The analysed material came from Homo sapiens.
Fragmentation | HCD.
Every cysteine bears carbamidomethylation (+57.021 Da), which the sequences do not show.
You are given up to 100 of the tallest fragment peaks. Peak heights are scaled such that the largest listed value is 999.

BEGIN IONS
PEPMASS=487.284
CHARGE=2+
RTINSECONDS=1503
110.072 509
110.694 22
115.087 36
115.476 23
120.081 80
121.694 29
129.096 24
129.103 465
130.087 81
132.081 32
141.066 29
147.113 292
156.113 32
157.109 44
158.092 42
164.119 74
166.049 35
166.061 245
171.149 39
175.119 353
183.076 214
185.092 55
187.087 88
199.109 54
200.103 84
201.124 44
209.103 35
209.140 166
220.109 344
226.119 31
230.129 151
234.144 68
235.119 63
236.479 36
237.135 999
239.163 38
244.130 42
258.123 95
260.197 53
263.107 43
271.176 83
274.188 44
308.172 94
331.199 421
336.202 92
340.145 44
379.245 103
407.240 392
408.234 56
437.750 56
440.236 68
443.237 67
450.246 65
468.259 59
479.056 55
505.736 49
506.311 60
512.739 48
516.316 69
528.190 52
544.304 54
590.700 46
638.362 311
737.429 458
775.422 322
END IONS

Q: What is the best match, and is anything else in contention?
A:
- VHVGIHPSK 0.99

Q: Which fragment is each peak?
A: {"b2": 237.135, "immonium H": 110.072, "y1-H2O": 129.103, "y7": 737.429, "y3": 331.199, "internal HVGI": 407.240, "y6": 638.362, "y1": 147.113, "a2": 209.140, "internal GIH": 308.172, "b3": 336.202, "y1-NH3": 130.087, "y2": 234.144, "y4-H2O": 450.246, "internal HP": 235.119, "b5": 506.311, "y4": 468.259, "y8^2+": 437.750, "internal PS": 185.092, "y4-NH3^2+": 226.119}